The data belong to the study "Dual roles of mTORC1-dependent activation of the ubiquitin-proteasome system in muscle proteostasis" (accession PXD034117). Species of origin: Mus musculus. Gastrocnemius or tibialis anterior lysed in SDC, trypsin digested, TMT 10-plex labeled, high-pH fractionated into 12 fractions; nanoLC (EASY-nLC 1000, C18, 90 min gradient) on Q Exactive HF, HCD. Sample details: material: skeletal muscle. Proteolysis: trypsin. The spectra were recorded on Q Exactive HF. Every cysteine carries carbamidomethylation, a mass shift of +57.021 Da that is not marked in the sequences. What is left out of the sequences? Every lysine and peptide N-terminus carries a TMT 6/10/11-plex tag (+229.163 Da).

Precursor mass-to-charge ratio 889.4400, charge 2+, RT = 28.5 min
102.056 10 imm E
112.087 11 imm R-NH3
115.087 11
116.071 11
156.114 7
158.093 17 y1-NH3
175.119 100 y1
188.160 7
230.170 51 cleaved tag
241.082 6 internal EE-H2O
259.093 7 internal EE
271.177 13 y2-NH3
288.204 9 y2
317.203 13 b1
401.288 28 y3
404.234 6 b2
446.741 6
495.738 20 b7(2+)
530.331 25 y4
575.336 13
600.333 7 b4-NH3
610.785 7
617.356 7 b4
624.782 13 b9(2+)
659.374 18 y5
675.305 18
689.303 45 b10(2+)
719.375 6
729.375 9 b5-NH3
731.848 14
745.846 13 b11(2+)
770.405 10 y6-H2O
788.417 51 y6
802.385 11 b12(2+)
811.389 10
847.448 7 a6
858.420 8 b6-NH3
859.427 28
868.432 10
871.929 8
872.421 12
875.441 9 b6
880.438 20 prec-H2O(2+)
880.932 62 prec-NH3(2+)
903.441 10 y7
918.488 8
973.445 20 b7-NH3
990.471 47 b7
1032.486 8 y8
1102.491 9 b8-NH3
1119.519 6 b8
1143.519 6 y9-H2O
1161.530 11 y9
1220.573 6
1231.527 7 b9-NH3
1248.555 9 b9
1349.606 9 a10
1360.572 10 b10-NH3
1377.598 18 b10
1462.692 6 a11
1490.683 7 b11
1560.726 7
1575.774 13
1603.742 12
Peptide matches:
  SSGREEDEEELLR (0.90)
Mods: only the fixed ones
Precursor mass error: -2.2 ppm
Matched intensity: 79%
Bond coverage: 11 of 12
Observed mass: 1776.865 Da